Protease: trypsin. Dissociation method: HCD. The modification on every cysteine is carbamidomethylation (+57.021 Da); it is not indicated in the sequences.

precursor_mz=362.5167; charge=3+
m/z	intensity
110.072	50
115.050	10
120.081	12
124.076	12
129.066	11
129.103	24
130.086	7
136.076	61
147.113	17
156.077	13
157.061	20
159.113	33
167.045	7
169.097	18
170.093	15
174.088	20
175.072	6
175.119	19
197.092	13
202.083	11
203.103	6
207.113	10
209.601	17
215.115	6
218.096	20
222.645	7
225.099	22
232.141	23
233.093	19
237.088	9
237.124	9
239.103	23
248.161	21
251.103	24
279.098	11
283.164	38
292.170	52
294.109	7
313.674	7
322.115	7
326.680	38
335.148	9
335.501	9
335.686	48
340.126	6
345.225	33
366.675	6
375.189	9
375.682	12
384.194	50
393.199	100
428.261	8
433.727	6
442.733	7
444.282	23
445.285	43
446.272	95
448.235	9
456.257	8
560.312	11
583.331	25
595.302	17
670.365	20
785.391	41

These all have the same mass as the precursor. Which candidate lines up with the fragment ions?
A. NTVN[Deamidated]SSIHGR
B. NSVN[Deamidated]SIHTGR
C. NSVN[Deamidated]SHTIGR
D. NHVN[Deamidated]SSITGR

C, sequence NSVN[Deamidated]SHTIGR. Ion types: b and y; matched: 2 for A, 10 for B, 12 for C and 3 for D.

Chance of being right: 99%
Marked peaks:
y7^2 393.199
y4 446.272
y5^2 292.170
y7-H2O^2 384.194
imm. H 110.072
y6^2 335.686
y7 785.391
y6-H2O^2 326.680
y5-H2O^2 283.164
y3 345.225
y5 583.331
y2 232.141
internal-SH 225.099
a2 174.088
y6 670.365
y1 175.119
b2 202.083
y4-H2O 428.261
internal-N[Deamidated]SH-H2O 322.115
y8^2 442.733
internal-N[Deamidated]SH 340.126
y2-NH3 215.115
y8-H2O^2 433.727